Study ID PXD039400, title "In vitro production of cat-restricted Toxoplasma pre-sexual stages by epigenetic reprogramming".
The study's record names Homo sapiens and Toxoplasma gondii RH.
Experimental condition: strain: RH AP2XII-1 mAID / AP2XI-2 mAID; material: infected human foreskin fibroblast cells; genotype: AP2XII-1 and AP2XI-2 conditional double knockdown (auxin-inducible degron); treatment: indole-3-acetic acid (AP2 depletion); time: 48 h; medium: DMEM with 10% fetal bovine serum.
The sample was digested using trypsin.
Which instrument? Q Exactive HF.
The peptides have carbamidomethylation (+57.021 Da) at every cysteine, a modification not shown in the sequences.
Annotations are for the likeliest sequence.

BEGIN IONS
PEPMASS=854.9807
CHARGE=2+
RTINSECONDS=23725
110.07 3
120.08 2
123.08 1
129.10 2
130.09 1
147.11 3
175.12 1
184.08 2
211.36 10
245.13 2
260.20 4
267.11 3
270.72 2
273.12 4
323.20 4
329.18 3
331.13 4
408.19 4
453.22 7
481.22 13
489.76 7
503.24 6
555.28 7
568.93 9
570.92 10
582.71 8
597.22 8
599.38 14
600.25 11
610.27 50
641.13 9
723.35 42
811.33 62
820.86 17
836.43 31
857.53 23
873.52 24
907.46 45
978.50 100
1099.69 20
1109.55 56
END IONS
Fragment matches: 147.11 y(1); 260.20 y(2); 873.52 y(9); 1099.69 y(11); 273.12 b(2); 481.22 b(4); 610.27 b(5); 723.35 b(6); 836.43 b(7); 907.46 b(8); 978.50 b(9); 489.76 b(9)(2+); 1109.55 b(10); 555.28 b(10)(2+); 129.10 y(1)-18; 130.09 y(1)-17; 245.13 a(2); 453.22 a(4); 267.11 HE internal; 110.07 immonium H; 120.08 immonium F
Matches: {"(fo)-FPAHELIAAMVAAVLK": "likely, 80%", "something unlisted": "unlikely, 20%"}